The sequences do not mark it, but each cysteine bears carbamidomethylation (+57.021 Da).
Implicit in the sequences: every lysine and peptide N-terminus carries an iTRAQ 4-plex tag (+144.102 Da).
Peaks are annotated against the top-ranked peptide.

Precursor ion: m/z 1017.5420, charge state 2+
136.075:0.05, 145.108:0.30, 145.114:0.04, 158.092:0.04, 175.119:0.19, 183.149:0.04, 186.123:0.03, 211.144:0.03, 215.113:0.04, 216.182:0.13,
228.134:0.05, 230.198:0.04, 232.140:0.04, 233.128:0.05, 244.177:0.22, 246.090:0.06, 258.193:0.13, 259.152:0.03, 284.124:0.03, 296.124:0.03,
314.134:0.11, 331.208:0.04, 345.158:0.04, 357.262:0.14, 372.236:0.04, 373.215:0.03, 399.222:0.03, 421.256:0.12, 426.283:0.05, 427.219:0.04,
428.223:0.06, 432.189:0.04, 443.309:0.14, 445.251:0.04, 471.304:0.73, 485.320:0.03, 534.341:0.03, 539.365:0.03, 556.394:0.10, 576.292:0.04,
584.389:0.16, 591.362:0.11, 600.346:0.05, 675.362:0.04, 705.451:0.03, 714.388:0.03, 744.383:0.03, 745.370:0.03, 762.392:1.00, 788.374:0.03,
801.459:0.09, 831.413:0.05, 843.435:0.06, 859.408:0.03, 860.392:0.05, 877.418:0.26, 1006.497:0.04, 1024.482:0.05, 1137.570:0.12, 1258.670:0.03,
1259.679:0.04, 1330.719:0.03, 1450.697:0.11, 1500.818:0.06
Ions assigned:
mz,ion
145.11,intact tag
158.09,y1-NH3
175.12,y1
183.15,LP-CO internal
211.14,LP internal
215.11,y2-NH3
216.18,a1
228.13,LN internal
232.14,y2
244.18,b1
246.09,MN internal
296.12,PTD-H2O internal
314.13,PTD internal
331.21,y3
345.16,VMN internal
357.26,b2
427.22,LPTD internal
428.22,y4-NH3
432.19,SVMN internal
443.31,a3
445.25,y4
471.30,b3
556.39,a4
576.29,y5
584.39,b4
675.36,y6
744.38,y7-H2O
745.37,y7-NH3
762.39,y7
859.41,y8-H2O
860.39,y8-NH3
877.42,y8
1024.48,y9
1137.57,y10
1450.70,y13
Top hit: VLNLPTDLFN[Deamidated]SVMNVGR - 99%
Formula: C87[13C]3H148N23[15N]O27S; Theoretical neutral mass: 2033.0737 Da; Error: -2.1 ppm; Bonds covered: 14 of 16; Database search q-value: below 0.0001; From protein: Ropporin-1 (Ropn1, Q9ESG2); Position in protein: 96-112; Organism: Mus musculus; Observed mass: 2033.069 Da; Stretches of unproven order: P5-D7

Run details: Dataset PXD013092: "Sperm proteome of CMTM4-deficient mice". The sample was prepared from Mus musculus. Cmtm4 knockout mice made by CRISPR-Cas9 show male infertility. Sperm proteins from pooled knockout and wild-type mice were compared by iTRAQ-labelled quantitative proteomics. Sample details: material: sperm; itraq mix: Cmtm4 knockout and wild type. Protein cleavage by trypsin. For these measurements the instrument was Q Exactive.